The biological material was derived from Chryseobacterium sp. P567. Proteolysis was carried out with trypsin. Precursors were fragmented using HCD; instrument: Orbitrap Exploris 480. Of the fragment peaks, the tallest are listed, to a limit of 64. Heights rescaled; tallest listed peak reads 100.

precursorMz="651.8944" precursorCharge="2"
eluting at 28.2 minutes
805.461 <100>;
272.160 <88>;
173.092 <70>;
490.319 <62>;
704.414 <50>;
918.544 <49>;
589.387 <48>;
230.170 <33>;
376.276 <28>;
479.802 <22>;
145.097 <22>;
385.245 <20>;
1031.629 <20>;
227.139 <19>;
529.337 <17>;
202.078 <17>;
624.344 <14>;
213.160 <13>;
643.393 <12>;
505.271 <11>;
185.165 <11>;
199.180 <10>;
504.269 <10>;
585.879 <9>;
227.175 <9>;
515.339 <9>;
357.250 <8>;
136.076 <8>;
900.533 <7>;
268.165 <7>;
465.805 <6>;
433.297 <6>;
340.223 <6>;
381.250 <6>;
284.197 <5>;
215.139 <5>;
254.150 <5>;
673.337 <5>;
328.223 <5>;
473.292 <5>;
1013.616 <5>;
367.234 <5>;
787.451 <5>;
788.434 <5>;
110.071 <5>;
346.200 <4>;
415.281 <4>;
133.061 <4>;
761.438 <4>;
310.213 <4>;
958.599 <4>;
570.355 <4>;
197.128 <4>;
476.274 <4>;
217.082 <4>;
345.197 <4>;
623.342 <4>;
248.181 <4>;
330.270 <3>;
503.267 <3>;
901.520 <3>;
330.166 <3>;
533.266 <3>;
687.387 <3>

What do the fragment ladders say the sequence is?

In neutral form, the 2+ precursor at m/z 651.8944 has a mass of 1301.774 Da.

y ions: C-terminus first, starting mass water plus a proton (19.018):
y1 376.276: +357.258 = K(+229.16)
y2 490.319: +114.043 = N
y3 589.387: +99.068 = V
y4 704.414: +115.027 = D
y5 805.461: +101.047 = T
y6 918.544: +113.083 = L/I
y7 1031.629: +113.085 = L/I
Final y -> MH+: 271.15 = a gap that this step does not resolve

b series, reading in from the N-terminus, initial value a proton (1.007):
b2 173.092: +172.085 = a mass that would fit A + T
b3 272.160: +99.068 = V
b4 385.245: +113.085 = L/I

Reading, N- to C-terminus: [gap 172.085]VLLTDVNK(tmt) (unresolved stretches are given as masses). I and L are not distinguished.

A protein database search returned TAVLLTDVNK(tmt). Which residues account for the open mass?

172.085: TA, 172.085 by calculation
Peptide mass: 1301.776 Da (calculated).

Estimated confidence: 99%
Assigned peaks: a2+ (145.097) | b2+ (173.092) | internal-VL-CO (185.165) | internal-LT-H2O (197.128) | internal-LL-CO (199.180) | internal-VL (213.160) | internal-LT (215.139) | internal-TD (217.082) | internal-LL (227.175) | whole tag (230.170) | b3-H2O+ (254.150) | b3+ (272.160) | internal-AVL (284.197) | internal-LLT-H2O (310.213) | internal-LLT (328.223) | internal-LTD (330.166) | a4+ (357.250) | b4-H2O+ (367.234) | y1+ (376.276) | b4+ (385.245) | y2-NH3+ (473.292) | y2+ (490.319) | y3+ (589.387) | y4-NH3+ (687.387) | y4+ (704.414) | y5-H2O+ (787.451) | y5-NH3+ (788.434) | y5+ (805.461) | y6-H2O+ (900.533) | y6-NH3+ (901.520) | y6+ (918.544) | y7-H2O+ (1013.616) | y7+ (1031.629)